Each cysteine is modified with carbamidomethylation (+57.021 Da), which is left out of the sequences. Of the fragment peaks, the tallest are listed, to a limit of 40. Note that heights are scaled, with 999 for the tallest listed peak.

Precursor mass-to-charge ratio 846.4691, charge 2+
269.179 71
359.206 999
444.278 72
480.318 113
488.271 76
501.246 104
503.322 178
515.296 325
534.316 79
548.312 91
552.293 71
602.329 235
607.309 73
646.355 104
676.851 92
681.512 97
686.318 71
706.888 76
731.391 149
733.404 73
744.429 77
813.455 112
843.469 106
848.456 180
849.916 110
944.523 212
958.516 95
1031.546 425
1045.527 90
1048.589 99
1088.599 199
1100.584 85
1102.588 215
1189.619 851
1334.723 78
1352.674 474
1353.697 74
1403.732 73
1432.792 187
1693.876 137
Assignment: unknown
Observed mass: 1690.924 Da

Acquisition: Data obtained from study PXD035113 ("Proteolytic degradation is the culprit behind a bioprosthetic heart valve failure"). The sample comes from Homo sapiens. Protease: trypsin. The measurements were made on maXis.